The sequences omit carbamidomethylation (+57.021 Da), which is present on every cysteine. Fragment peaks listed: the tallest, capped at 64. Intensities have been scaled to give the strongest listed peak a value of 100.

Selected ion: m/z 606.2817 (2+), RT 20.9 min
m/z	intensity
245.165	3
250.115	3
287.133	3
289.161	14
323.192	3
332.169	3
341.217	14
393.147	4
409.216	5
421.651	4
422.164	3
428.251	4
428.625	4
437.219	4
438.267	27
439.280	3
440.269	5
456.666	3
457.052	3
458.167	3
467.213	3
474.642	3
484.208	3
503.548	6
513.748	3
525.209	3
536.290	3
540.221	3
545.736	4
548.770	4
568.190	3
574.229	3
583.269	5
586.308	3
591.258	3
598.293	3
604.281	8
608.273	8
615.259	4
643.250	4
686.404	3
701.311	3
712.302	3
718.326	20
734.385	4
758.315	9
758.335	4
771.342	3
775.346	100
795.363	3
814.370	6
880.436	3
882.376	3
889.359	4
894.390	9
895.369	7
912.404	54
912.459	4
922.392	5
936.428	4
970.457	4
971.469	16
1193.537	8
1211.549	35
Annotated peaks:
289.161,y(2)
409.216,a(4)
437.219,b(4)
548.770,y(9)^2
591.258,b(6)-NH3
604.281,y(4)
608.273,b(6)
718.326,y(5)
758.315,y(6)-NH3
775.346,y(6)
894.390,y(7)-H2O
895.369,y(7)-NH3
912.404,y(7)
1211.549,p
ID: DALHGNWENR
Posterior probability: 0.99
Modified residues: none
Formula: C51H74N18O17
Monoisotopic mass: 1210.5479 Da
Share of listed intensity explained: 55%
Bond coverage: 6 of 9
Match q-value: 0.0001
Order not shown by the fragments: A2-L3, W7-E8, N9-R10

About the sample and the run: Protein cleavage by trypsin. Spectra from timsTOF Pro.